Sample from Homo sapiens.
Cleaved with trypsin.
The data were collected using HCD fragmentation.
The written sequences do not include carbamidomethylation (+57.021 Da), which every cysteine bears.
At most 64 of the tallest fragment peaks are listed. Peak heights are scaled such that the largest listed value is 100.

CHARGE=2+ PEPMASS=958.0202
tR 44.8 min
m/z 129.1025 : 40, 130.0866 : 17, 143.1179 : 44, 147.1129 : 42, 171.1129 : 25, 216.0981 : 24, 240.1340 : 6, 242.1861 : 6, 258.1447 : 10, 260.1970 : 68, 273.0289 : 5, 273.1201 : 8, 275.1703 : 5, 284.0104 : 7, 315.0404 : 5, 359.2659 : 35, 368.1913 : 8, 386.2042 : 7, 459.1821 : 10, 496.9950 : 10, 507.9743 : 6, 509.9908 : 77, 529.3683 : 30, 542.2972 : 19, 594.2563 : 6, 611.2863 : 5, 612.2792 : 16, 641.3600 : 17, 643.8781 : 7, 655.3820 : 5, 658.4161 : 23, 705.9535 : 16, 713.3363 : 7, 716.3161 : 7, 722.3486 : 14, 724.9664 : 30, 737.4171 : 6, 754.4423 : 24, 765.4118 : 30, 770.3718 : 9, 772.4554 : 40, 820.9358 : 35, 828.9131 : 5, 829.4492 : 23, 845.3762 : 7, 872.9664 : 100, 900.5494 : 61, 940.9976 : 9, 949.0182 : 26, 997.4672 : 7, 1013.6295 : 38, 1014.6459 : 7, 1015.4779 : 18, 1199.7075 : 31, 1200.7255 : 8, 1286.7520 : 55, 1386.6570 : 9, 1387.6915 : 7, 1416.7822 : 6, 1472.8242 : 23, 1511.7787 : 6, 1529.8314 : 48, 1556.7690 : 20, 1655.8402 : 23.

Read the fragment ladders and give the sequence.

The precursor, m/z 958.0202 with charge state 2+, has neutral mass 1914.026 Da.

The y ions, taken from the C-terminus, build up from water plus a proton (19.018):
y1 147.1129: +128.0951 = K
y2 260.1970: +113.0841 = L/I
y3 359.2659: +99.0689 = V
y5 529.3683: +170.1024 = a gap consistent with A + V, or G + L/I
y6 658.4161: +129.0478 = E
y7 772.4554: +114.0393 = N
y8 900.5494: +128.0940 = K
y9 1013.6295: +113.0801 = L/I
y10 1199.7075: +186.0780 = W
y11 1286.7520: +87.0445 = S
y 1472.8242: +186.0722 = a gap consistent with W, or A + D, or E + G
y 1529.8314: +57.0072 = G
MH+ exceeds the last y ion by 385.20, corresponding to residues left unassigned

b ladder from the N-terminus, baseline proton = 1.007:
b2 171.1129: +170.1056 = a gap consistent with A + V, or G + L/I
b3 258.1447: +87.0318 = S
b4 386.2042: +128.0595 = Q
b 716.3161: +330.1119 = residues left unassigned
b 1015.4779: +299.1618 = a gap consistent with L/I + W
b 1386.6570: +371.1791 = residues left unassigned
b 1556.7690: +170.1120 = a gap consistent with A + V, or G + L/I
b 1655.8402: +99.0712 = V
Delta mass, final b ion to full peptide (MH+ minus water): 241.18 = a gap consistent with K + L/I

Sequence with mass gaps: [170.1056 Da]SQG[186.0722 Da]SWLKNE[170.1120 Da]VLK. L is written for L/I.

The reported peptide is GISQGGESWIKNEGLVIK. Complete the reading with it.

170.1056: GI, 170.106 by calculation
186.0722: GE, 186.064 by calculation
170.1120: GL, 170.106 by calculation
The whole peptide comes to 1914.021 Da, against 1914.026 measured.

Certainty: high
Interpreted peaks: y1 at 147.1129, y2 at 260.1970, y3 at 359.2659, y5 at 529.3683, y6 at 658.4161, y7 at 772.4554, y8 at 900.5494, y9 at 1013.6295, y10 at 1199.7075, y11 at 1286.7520, y11++ at 643.8781, y13 at 1472.8242, y14 at 1529.8314, y14++ at 765.4118, y15++ at 829.4492, y16++ at 872.9664, b2 at 171.1129, b3 at 258.1447, b4 at 386.2042, b8 at 716.3161, b10 at 1015.4779, b13 at 1386.6570, b14++ at 722.3486, b15 at 1556.7690, b16 at 1655.8402, y1-H2O at 129.1025, y1-NH3 at 130.0866, y2-H2O at 242.1861, y7-H2O at 754.4423, y15-NH3++ at 820.9358, b3-H2O at 240.1340, b4-H2O at 368.1913, b7-H2O at 611.2863, b10-H2O at 997.4672, b14-H2O++ at 713.3363, b15-NH3++ at 770.3718, a2 at 143.1179, precursor-H2O++ at 949.0182, int SQ at 216.0981, int SQG at 273.1201